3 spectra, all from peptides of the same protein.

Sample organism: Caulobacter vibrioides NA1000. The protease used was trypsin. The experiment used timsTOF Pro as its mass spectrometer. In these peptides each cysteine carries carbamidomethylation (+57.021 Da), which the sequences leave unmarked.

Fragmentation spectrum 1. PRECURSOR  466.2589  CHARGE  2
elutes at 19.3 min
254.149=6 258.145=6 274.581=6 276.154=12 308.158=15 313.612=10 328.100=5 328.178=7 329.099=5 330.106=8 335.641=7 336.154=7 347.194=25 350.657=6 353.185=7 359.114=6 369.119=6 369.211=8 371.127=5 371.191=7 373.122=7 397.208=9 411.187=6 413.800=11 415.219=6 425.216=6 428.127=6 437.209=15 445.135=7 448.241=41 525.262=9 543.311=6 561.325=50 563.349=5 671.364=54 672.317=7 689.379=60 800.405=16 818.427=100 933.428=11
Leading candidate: IEQLTAEK (99%)
Identified fragments: {"y2-H2O": 258.145, "y2": 276.154, "y3": 347.194, "b3-H2O": 353.185, "b3": 371.191, "internal-LTAE": 415.219, "y4": 448.241, "y5-H2O": 543.311, "y5": 561.325, "y6-H2O": 671.364, "y6": 689.379, "y7-H2O": 800.405, "y7": 818.427}

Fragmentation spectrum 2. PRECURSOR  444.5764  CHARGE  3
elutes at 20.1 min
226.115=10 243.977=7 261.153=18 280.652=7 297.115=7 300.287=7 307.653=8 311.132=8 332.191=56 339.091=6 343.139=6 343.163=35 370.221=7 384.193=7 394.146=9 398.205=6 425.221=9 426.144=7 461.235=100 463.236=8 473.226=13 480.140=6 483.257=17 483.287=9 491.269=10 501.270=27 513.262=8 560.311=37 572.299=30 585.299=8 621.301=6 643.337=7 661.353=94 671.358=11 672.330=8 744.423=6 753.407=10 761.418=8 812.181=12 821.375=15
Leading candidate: TKDGVAVTVEAGGK (99%)
Identified fragments: {"y3": 261.153, "y6++": 280.652, "y4": 332.191, "internal-DGVA": 343.163, "b4-H2O": 384.193, "y5": 461.235, "b5-H2O": 483.257, "b5": 501.270, "y6": 560.311, "b6": 572.299, "y7-H2O": 643.337, "y7": 661.353}

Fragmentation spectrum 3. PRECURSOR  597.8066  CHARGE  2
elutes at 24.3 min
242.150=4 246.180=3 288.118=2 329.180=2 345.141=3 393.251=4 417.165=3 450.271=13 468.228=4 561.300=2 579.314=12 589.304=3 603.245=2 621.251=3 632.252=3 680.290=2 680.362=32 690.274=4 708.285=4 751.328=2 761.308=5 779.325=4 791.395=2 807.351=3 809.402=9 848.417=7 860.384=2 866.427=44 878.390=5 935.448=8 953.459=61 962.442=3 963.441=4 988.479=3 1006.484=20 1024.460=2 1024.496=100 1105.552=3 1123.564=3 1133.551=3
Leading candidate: AVASGETEGFVK (99%)
Identified fragments: {"b3": 242.150, "y2": 246.180, "internal-GET": 288.118, "b4": 329.180, "internal-ASGE": 345.141, "y3": 393.251, "y4": 450.271, "y9-H2O++": 468.228, "y5-H2O": 561.300, "y5": 579.314, "y6": 680.362, "y7-H2O": 791.395, "y7": 809.402, "y8-H2O": 848.417, "y8": 866.427, "y9-H2O": 935.448, "y9": 953.459, "y10-H2O": 1006.484, "y10": 1024.496, "y11-H2O": 1105.552, "y11": 1123.564}

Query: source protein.
Dihydrolipoyl dehydrogenase (CCNA_01805, A0A0H3C955).

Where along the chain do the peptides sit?
TKDGVAVTVEAGGK (248-261), IEQLTAEK (262-269), AVASGETEGFVK (387-398).

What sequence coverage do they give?
Coverage = 34/466 residues = 7%.